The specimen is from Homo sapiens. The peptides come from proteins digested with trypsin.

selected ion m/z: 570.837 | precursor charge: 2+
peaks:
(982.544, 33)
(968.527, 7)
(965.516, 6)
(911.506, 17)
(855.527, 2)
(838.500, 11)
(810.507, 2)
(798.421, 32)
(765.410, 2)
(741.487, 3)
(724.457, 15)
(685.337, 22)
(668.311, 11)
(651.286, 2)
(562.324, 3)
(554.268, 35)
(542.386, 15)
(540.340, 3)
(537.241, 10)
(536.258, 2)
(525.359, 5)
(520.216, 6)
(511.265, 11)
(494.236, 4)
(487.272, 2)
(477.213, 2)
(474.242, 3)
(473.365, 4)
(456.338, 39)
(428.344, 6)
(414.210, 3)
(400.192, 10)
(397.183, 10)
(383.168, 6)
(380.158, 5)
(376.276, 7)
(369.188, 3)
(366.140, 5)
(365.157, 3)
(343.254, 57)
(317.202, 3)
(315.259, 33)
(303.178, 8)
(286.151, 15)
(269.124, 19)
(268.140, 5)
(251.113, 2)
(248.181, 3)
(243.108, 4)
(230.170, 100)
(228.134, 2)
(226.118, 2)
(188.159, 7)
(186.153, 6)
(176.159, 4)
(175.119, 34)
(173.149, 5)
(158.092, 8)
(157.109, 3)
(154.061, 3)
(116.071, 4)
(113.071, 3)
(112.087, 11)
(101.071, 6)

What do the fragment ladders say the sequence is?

At charge 2+, a precursor m/z of 570.837 gives a neutral mass of 1139.659 Da.

Start at 19.018 (water plus a proton) and follow the y series from the C-terminus:
y1 175.119: +156.101 = R
y2 303.178: +128.059 = Q
y4 474.242: +171.064 = a gap consistent with G + N
y6 685.337: +211.095 = a gap consistent with N + P
y7 798.421: +113.084 = L/I
Subtracting the last y ion from MH+: 342.25 = L/I with the terminal +229.16

b series from the N-terminal end, starting value H+ (1.007):
b1 343.254: +342.247 = L/I with the terminal +229.16
b2 456.338: +113.084 = L/I
b ion 724.457: +268.119 = a gap consistent with H + M
b ion 838.500: +114.043 = N
Whole peptide (MH+, less water) minus the last b ion: 284.16 = a gap consistent with Q + R

Across the two ladders, b 724.457 to the complement of y 474.242: 57.03 = G

From these steps alone: (+229.16)-LL<211.095>GNQR. I and L are not distinguished.

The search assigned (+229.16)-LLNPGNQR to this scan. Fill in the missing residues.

Gap 211.095 -> NP (211.096)
The peptide's calculated mass is 1139.661 Da.

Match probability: 99%
Peaks accounted for:
* 175.119 = y1
* 303.178 = y2
* 474.242 = y4
* 286.151 = y5^2
* 685.337 = y6
* 798.421 = y7
* 343.254 = b1
* 456.338 = b2
* 724.457 = b5
* 838.500 = b6
* 157.109 = y1-18
* 158.092 = y1-17
* 400.192 = y3-17
* 554.268 = y5-17
* 668.311 = y6-17
* 315.259 = a1
* 428.344 = a2
* 542.386 = a3
* 810.507 = a6
* 562.324 = precursor-17^2
* 228.134 = internal LN
* 243.108 = internal NQ
* 269.124 = internal NPG
* 383.168 = internal NPGN
* 397.183 = internal PGNQ
* 101.071 = immonium Q
* 112.087 = immonium R-17
* 230.170 = whole tag